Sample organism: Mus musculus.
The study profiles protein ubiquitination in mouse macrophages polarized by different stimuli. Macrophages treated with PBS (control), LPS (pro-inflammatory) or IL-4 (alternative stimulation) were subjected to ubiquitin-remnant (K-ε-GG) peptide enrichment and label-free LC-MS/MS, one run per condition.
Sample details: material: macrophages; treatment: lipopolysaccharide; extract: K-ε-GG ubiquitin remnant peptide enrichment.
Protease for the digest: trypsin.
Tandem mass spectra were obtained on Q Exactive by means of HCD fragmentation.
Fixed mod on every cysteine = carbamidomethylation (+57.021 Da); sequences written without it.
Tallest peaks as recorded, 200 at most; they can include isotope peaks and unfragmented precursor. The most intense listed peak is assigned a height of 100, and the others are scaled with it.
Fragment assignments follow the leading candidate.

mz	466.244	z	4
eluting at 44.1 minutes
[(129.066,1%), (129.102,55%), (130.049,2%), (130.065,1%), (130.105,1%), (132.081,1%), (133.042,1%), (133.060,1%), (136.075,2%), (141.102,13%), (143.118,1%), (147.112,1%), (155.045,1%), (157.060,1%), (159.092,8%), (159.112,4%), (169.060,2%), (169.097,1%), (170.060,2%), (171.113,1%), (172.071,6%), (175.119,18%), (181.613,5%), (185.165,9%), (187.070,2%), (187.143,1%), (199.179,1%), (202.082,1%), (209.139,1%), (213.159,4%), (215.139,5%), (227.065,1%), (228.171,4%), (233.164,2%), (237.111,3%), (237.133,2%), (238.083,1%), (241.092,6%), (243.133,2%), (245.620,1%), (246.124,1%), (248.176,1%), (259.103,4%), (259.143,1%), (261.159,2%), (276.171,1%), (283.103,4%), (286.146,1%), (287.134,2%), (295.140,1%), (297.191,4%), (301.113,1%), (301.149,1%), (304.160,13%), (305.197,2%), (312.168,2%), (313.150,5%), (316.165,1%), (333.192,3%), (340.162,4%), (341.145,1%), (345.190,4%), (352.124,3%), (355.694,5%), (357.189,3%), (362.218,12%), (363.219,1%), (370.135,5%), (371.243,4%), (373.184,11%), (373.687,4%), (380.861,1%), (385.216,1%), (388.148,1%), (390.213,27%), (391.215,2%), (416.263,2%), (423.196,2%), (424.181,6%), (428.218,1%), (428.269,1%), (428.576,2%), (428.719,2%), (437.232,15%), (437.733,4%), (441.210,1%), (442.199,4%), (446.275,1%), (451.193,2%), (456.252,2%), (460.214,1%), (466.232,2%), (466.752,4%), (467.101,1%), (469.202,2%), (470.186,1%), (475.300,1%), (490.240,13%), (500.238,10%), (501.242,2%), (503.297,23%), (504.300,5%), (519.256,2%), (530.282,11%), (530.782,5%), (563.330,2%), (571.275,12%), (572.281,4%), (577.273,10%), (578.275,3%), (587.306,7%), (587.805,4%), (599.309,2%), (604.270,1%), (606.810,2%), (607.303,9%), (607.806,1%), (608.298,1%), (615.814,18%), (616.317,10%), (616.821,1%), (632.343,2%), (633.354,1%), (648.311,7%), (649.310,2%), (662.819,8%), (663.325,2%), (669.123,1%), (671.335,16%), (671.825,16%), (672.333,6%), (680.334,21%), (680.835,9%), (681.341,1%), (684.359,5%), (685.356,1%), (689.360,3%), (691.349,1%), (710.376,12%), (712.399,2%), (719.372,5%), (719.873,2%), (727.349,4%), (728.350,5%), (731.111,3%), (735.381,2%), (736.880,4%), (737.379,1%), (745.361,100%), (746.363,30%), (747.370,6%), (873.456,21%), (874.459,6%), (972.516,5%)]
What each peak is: 141.10 -> int(PA-CO); 159.09 -> immonium W; 169.06 -> int(EG-H2O); 169.10 -> int(PA); 172.07 -> int(GN); 175.12 -> y1; 187.07 -> int(EG); 202.08 -> int(NS); 215.14 -> int(LE-CO); 228.17 -> int(VK); 233.16 -> int(FL-CO); 237.11 -> y3-NH3++; 241.09 -> int(GNS-H2O); 243.13 -> int(LE); 259.10 -> int(GNS); 261.16 -> int(FL); 283.10 -> int(EGN-H2O); 287.13 -> y2-NH3; 297.19 -> int(KPA); 301.11 -> int(EGN); 301.15 -> int(NSV); 304.16 -> y2; 362.22 -> a2; 363.22 -> a2 isotope; 373.18 -> y6++; 373.69 -> y6++ isotope; 388.15 -> int(EGNS); 390.21 -> b2; 391.22 -> b2 isotope; 428.72 -> y7-NH3++; 437.23 -> y7++; 437.73 -> y7++ isotope; 475.30 -> a3; 490.24 -> y3; 503.30 -> b3; 504.30 -> b3 isotope; 530.28 -> y9++; 530.78 -> y9++ isotope; 577.27 -> y4; 578.28 -> y4 isotope; 587.31 -> y10++; 587.81 -> y10++ isotope; 606.81 -> y11-H2O++; 607.30 -> y11-NH3++; 607.81 -> y11-NH3++ isotope; 615.81 -> y11++; 616.32 -> y11++ isotope; 616.82 -> y11++ 2nd isotope; 632.34 -> b4; 648.31 -> y5; 649.31 -> y5 isotope; 671.34 -> y12-H2O++; 671.83 -> y12-NH3++; 672.33 -> y12-NH3++ isotope; 680.33 -> y12++; 680.84 -> y12++ isotope; 681.34 -> y12++ 2nd isotope; 689.36 -> b5; 727.35 -> y6-H2O; 736.88 -> y13++; 737.38 -> y13++ isotope; 745.36 -> y6; 746.36 -> y6 isotope; 747.37 -> y6 2nd isotope; 873.46 -> y7; 874.46 -> y7 isotope; 972.52 -> y8
Putative peptide: K[GG]FLEGNSVKPASWER
Confidence in the match: 99%
Molecular formula: C83H128N24O25 | Calculated mass: 1860.9482 Da | Explained intensity: 67% | From protein: Phosphoinositide 3-kinase adapter protein 1 (Pik3ap1, Q9EQ32) | Order not shown by the fragments: K1-F2